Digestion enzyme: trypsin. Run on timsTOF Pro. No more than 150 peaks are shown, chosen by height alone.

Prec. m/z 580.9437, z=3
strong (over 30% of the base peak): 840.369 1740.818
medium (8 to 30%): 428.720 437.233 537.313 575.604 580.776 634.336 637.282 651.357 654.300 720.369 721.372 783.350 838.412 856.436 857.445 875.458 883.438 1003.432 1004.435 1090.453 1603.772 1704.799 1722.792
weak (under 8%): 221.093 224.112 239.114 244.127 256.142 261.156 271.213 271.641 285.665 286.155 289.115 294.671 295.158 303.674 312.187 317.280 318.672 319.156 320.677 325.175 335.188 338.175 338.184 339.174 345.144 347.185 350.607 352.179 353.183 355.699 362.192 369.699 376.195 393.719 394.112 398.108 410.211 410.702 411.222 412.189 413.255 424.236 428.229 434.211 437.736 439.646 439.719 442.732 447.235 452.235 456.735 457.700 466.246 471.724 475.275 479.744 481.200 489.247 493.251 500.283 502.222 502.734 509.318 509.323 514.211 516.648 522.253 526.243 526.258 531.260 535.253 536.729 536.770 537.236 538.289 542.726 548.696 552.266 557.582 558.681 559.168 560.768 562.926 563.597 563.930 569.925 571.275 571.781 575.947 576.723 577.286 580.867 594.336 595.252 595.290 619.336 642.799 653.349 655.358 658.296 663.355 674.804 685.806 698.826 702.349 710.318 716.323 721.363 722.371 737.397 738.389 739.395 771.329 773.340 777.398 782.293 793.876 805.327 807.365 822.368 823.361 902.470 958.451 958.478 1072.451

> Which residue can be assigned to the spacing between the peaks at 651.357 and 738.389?
The interval measures 87.032 and matches serine (S), residue mass 87.032.

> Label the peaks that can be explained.
411.222 y3, 526.258 y4, 654.300 y5, 783.350 y6, 840.369 y7, 1003.432 y8, 502.222 y8++, 1090.453 y9, 1603.772 y13, 239.114 b2, 424.236 b3, 537.313 b4, 651.357 b5, 738.389 b6, 369.699 b6++, 958.478 b8, 479.744 b8++, 716.323 b12++, 637.282 y5-NH3, 822.368 y7-H2O, 823.361 y7-NH3, 1072.451 y9-H2O, 536.729 y9-H2O++, 793.876 y13-NH3++, 634.336 b5-NH3, 720.369 b6-H2O, 721.363 b6-NH3, 883.438 b7-H2O, 535.253 b9-H2O++, 509.318 a4, 1740.818 p, 221.093 internal YG, 500.283 internal K(+57.02)INS, 537.236 y9-H2O++ iso1, 722.371 b6-NH3 iso1, 739.395 b6 iso1

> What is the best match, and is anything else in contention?
HTK(+57.02)INSYGEQDTYK
Probability correct: 0.90

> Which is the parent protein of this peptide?
TonB-dependent outer membrane receptor (CCNA_01155, A0A0H3C8S1), residues 619 to 632.

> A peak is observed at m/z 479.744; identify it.
Ion b8++ is the peak at m/z 479.744: the first 8 residues (HTKINSYG), charge 2+.